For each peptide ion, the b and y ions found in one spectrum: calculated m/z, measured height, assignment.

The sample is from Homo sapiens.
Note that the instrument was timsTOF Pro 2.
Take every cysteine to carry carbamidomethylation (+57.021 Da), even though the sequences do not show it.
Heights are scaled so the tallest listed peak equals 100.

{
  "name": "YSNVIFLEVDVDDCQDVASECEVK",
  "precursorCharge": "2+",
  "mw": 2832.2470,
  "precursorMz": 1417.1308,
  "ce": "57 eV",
  "mz": [464.214, 535.254, 577.298, 724.366, 751.329, 822.366, 837.451, 921.435, 966.493, 1065.562, 1180.589, 1279.657, 1394.684, 1509.711, 1554.605],
  "intensity": [77, 83, 39, 77, 9, 44, 31, 47, 54, 100, 7, 33, 37, 57, 17],
  "annotation": ["b_4", "y_4", "b_5", "b_6", "y_6", "y_7", "b_7", "y_8", "b_8", "b_9", "b_10", "b_11", "b_12", "b_13", "y_13"]
}

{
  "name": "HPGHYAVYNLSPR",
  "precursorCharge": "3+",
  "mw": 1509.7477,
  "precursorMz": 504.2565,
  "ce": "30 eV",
  "mz": [215.103, 272.172, 296.635, 332.154, 359.204, 381.688, 424.735, 429.199, 460.253, 463.219, 472.288, 586.331, 592.263, 610.315, 620.299, 663.300, 749.394, 762.368, 848.462, 919.500, 925.432, 1082.563, 1219.622],
  "intensity": [83, 58, 95, 100, 53, 61, 39, 33, 44, 11, 12, 54, 48, 46, 60, 5, 85, 37, 48, 49, 10, 24, 27],
  "annotation": ["b_4^2+", "y_2", "b_5^2+", "b_6^2+", "y_3", "b_7^2+", "y_7^2+", "b_4", "y_8^2+", "b_8^2+", "y_4", "y_5", "b_5", "y_10^2+", "b_11^2+", "b_6", "y_6", "b_7", "y_7", "y_8", "b_8", "y_9", "y_10"]
}

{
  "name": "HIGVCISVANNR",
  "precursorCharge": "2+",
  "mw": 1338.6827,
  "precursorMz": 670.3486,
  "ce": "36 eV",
  "mz": [251.150, 289.162, 308.172, 403.205, 407.240, 474.242, 567.271, 573.310, 660.342, 680.355, 767.387, 773.426, 866.455, 933.457, 937.492, 1032.526, 1051.535, 1089.547, 1202.631],
  "intensity": [21, 17, 21, 2, 13, 9, 13, 32, 25, 16, 9, 23, 17, 33, 16, 15, 9, 100, 17],
  "annotation": ["b_2", "y_2", "b_3", "y_3", "b_4", "y_4", "b_5", "y_5", "y_6", "b_6", "b_7", "y_7", "b_8", "y_8", "b_9", "y_9", "b_10", "y_10", "y_11"]
}